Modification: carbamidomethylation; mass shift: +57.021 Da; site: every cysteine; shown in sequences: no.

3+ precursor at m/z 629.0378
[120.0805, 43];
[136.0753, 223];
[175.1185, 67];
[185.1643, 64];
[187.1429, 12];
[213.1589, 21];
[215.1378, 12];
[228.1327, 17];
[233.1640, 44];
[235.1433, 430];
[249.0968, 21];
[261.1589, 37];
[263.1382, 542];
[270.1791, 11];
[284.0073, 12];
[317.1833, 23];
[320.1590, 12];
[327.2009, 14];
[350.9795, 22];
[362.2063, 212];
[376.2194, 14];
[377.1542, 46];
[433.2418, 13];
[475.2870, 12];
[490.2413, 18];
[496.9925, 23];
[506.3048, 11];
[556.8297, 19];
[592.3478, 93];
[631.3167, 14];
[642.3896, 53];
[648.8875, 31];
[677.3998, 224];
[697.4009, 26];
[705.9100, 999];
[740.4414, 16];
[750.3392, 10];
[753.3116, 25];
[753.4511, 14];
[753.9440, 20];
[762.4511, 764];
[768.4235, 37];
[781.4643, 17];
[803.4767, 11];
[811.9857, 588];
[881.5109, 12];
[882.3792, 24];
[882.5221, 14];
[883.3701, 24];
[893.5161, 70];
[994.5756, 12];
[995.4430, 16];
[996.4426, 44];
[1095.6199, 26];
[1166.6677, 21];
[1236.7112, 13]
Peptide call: VYVIGGIATNVRPGVTIR (99%)
Elemental formula: C85H145N25O23
Precursor mass error: -1.6 ppm
Cleavages seen: 11 of 17
Protein: Kelch-like protein 28 (KLHL28, Q9NXS3)
Position in protein: 333-350
Observed mass: 1884.092 Da
Order taken from the database: N10-R12, P13-I17
Matched peaks:
* 175.1185 = y1
* 642.3896 = y6
* 506.3048 = y9^2
* 556.8297 = y10^2
* 592.3478 = y11^2
* 648.8875 = y12^2
* 677.3998 = y13^2
* 705.9100 = y14^2
* 762.4511 = y15^2
* 811.9857 = y16^2
* 893.5161 = y17^2
* 263.1382 = b2
* 362.2063 = b3
* 475.2870 = b4
* 781.4643 = y7-NH3
* 994.5756 = y9-NH3
* 1095.6199 = y10-NH3
* 1166.6677 = y11-NH3
* 697.4009 = y14-NH3^2
* 753.4511 = y15-H2O^2
* 753.9440 = y15-NH3^2
* 803.4767 = y16-NH3^2
* 235.1433 = a2
* 185.1643 = int(VI-CO)
* 187.1429 = int(TI-CO)
* 213.1589 = int(VI)
* 215.1378 = int(TI)
* 228.1327 = int(IGG)
* 270.1791 = int(VIG)
* 327.2009 = int(VIGG)
* 376.2194 = int(YVI)
* 433.2418 = int(YVIG)
* 136.0753 = Imm-Y

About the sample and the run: This one is from Homo sapiens. The peptides come from proteins digested with trypsin. Fragmentation = HCD.